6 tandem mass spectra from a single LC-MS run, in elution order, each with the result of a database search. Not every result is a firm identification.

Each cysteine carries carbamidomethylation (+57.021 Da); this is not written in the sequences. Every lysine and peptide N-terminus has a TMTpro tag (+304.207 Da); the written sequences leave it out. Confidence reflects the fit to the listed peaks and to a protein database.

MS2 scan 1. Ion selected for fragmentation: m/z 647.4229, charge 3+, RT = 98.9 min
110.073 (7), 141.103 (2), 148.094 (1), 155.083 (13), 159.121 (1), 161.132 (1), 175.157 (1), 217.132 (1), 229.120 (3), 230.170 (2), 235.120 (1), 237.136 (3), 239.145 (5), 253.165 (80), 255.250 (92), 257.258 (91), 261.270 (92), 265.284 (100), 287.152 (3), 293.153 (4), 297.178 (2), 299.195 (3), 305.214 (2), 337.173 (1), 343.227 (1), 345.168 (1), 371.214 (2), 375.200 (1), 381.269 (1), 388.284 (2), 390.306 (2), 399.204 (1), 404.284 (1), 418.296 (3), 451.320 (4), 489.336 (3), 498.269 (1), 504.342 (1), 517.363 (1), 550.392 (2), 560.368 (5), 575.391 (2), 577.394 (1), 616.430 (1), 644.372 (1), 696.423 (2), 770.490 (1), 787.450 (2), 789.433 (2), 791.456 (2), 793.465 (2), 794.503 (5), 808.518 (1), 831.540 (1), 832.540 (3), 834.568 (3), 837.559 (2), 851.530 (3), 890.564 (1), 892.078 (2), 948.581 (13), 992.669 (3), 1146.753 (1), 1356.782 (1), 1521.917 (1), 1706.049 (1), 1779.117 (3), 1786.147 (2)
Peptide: LAAKPGPFVK [probable, 90%]
Formula: C74[13C]21H157N15[15N]6O20; Matched intensity: 8%; Stretches of unproven order: P7-F8
Labelled peaks:
- cleaved tag, 305.21
- a1, 390.31
- b1, 418.30
- y1, 451.32
- b2, 489.34
- y2, 550.39
- b3, 560.37
- y4, 794.50
- y5, 851.53
- y6, 948.58
- b4, 992.67
- b6, 1146.75

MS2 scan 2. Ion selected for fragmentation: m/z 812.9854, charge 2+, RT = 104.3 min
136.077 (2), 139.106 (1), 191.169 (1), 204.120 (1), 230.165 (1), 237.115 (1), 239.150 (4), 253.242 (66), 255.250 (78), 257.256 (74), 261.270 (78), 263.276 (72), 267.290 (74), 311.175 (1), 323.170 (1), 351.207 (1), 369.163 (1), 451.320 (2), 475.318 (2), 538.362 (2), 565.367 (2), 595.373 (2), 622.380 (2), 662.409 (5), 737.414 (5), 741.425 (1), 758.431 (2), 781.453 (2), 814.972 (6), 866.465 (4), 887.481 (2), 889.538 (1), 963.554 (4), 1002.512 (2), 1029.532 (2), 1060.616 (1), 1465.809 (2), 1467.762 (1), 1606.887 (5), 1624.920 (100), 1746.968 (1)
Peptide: FIGNLNPNK [likely, 70%]
Labelled peaks:
- y1, 451.32
- b2, 565.37
- b3, 622.38
- y3, 662.41
- y5, 889.54
- b6, 963.55
- b7, 1060.62

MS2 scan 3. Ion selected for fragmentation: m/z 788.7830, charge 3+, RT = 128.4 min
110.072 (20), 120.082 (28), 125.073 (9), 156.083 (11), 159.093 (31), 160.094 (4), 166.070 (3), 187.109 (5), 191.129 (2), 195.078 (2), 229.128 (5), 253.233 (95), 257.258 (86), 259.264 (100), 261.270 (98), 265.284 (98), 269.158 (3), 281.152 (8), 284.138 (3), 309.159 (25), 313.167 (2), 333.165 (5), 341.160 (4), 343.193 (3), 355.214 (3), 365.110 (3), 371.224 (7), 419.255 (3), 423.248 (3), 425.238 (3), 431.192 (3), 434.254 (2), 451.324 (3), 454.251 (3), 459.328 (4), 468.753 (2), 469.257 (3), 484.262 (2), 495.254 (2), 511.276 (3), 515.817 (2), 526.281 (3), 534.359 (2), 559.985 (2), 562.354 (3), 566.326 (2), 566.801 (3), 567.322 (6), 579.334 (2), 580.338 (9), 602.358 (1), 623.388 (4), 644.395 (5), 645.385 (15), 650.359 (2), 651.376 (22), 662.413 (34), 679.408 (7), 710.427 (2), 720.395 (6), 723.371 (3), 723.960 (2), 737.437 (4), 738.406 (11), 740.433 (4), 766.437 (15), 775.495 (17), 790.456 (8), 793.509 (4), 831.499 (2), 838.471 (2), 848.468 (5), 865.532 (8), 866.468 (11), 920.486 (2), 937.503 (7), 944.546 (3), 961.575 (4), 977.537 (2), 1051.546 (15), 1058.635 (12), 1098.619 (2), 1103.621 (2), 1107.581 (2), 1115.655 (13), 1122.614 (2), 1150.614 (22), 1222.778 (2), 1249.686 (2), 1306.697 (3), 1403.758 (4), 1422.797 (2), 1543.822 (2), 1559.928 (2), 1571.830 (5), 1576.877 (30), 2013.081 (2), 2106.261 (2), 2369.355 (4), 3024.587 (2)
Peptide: QFASQANVVGPWIQT[-18.0106]K [probable, 90%]
Formula: C97[13C]14H172N24[15N]4O28; Matched intensity: 28%; Stretches of unproven order: Q1-F2
Labelled peaks:
- immonium F, 120.08
- immonium W, 159.09
- internal-GPW, 341.16
- y1, 451.32
- y2, 534.36
- b2, 580.34
- a3, 623.39
- y3-H2O, 644.40
- y3-NH3, 645.39
- b3, 651.38
- y3, 662.41
- b4-H2O, 720.40
- b4, 738.41
- y4, 775.50
- a5, 838.47
- b5-H2O, 848.47
- b5, 866.47
- b6-NH3, 920.49
- b6, 937.50
- y5-NH3, 944.55
- y5, 961.58
- b7, 1051.55
- y6, 1058.64
- y7-NH3, 1098.62
- y7, 1115.66
- a8, 1122.61
- b8, 1150.61
- b9, 1249.69
- b10, 1306.70
- b11, 1403.76
- b12-H2O, 1571.83

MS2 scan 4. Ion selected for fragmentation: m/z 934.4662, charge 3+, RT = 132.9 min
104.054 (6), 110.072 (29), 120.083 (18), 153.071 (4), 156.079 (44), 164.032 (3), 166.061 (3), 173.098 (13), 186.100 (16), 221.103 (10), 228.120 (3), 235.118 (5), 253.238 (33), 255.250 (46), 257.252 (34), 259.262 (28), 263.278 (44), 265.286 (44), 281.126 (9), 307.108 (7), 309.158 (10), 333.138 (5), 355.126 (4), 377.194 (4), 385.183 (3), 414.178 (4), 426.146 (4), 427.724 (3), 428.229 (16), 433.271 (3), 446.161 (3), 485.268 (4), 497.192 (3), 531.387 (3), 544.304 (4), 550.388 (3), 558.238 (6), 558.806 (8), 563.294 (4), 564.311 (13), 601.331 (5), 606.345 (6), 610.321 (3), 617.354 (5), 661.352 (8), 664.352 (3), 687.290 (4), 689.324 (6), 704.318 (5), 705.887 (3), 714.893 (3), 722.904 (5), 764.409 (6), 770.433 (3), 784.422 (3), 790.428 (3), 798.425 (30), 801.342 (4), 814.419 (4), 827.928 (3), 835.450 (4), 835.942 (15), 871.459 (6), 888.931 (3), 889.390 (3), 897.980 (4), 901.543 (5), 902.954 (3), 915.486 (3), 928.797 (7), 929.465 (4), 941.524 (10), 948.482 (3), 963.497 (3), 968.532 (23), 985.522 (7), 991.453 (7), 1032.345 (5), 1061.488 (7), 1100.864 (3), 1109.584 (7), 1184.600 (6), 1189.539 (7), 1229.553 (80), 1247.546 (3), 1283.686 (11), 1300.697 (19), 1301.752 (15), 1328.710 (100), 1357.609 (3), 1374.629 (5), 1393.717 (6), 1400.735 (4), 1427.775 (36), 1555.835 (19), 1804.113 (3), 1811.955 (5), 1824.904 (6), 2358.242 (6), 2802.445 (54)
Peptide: AGMPHGLFNVVQGGAATGQFLCQH [confident, 99%]
Formula: C117[13C]7H190N34[15N]2O34S2; Matched intensity: 44%; Stretches of unproven order: A1-G2, P4-H5, F8-V10, F20-L21, C22-Q23
Labelled peaks:
- immonium M, 104.05
- immonium H, 110.07
- immonium F, 120.08
- y1, 156.08
- internal-PH, 235.12
- b6^2+, 428.23
- b2, 433.27
- b3, 564.31
- y5-NH3, 687.29
- y5, 704.32
- b11-NH3^2+, 705.89
- a5, 770.43
- b5, 798.43
- b14^2+, 835.45
- y7, 889.39
- b16-NH3^2+, 897.98
- precursor-NH3^3+, 928.80
- b17-NH3^2+, 948.48
- b7, 968.53
- b18^2+, 985.52
- y9, 1061.49
- y11, 1189.54
- y12-NH3, 1229.55
- b10, 1328.71
- y13-NH3, 1357.61
- y13, 1374.63
- b11, 1427.78
- b12, 1555.84
- b16, 1811.96
- b21, 2358.24

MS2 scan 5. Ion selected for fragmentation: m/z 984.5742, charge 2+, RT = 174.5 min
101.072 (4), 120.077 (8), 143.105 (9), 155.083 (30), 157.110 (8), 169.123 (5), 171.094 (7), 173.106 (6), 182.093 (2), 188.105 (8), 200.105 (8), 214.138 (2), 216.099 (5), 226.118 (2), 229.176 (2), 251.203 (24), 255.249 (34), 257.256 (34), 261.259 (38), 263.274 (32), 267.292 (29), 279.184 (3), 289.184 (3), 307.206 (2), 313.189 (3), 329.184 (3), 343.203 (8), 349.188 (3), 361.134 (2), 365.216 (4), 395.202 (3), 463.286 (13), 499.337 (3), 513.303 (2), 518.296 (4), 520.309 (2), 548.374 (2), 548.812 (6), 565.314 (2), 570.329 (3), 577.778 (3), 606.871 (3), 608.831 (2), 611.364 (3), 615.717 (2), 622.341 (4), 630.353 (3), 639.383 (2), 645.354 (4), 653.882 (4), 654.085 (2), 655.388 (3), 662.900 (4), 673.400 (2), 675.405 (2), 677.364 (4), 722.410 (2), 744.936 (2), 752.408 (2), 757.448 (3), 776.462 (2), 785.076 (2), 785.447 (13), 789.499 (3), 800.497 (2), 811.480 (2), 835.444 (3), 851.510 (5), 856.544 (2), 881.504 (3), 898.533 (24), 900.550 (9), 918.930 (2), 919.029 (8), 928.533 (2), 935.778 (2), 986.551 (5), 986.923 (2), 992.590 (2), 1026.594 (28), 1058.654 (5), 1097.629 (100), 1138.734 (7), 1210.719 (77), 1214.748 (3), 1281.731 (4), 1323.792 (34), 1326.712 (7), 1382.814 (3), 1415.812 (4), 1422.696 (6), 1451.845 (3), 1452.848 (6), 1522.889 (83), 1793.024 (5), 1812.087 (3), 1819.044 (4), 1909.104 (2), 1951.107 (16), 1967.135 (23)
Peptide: ASPPQLQALLQAVNTL [confident, 99%]
Formula: C82[13C]7H151N21[15N]2O26; Matched intensity: 45%; Stretches of unproven order: A1-S2, P3-Q5, V13-L16
Labelled peaks:
- immonium Q, 101.07
- internal-NT-CO, 188.11
- internal-QA, 200.11
- internal-NT, 216.10
- internal-PQ, 226.12
- internal-LQA, 313.19
- y3-H2O, 329.18
- b2, 463.29
- b4-H2O, 639.38
- y6, 645.35
- a5, 757.45
- b5, 785.45
- b6-NH3, 881.50
- b6, 898.53
- b7, 1026.59
- b8, 1097.63
- b9, 1210.72
- b10, 1323.79
- b11, 1451.85
- b11 M+1, 1452.85
- b12, 1522.89
- b15-H2O, 1819.04

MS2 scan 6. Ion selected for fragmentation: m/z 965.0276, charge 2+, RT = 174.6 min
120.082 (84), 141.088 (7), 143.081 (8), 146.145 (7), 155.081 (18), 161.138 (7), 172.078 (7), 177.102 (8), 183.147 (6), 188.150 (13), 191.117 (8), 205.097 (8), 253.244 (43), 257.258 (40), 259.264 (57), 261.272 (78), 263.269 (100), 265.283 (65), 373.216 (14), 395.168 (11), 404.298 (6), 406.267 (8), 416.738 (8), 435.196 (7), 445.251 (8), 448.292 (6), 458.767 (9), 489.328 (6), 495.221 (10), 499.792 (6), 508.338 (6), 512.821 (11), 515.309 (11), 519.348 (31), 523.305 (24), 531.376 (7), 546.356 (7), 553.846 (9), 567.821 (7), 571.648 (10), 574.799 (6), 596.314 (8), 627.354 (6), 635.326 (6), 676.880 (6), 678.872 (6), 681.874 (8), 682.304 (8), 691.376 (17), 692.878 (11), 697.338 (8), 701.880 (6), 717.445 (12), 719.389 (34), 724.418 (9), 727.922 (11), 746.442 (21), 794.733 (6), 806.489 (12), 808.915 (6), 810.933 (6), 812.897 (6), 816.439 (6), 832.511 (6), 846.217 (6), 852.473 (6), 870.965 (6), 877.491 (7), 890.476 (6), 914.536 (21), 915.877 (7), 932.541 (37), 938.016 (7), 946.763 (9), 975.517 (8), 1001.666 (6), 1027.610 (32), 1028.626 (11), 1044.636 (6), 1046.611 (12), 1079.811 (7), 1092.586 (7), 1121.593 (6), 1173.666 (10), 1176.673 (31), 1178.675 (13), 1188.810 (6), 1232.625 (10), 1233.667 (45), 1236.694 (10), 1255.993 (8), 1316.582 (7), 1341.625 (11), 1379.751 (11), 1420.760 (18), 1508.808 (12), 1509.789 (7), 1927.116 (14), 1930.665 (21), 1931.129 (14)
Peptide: TLPTNTLMGFGAFAAL [likely, 75%]
Labelled peaks:
- immonium F, 120.08
- b1, 406.27
- b2, 519.35
- b4, 717.45
- b6-H2O, 914.54
- b6, 932.54
- b7-H2O, 1027.61
- b8, 1176.67
- b9, 1233.67
- b11-NH3, 1420.76
- b12, 1508.81

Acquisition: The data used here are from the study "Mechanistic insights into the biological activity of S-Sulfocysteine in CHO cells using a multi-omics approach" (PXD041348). Sample origin: Cricetulus griseus. Conditions of this sample: run type: fraction series; strain: CHO-K1 GS; material: cells; extract: tryptic peptides, high pH reversed-phase fraction; fraction: fraction 4. Digestion: trypsin. Spectrometer: timsTOF Pro.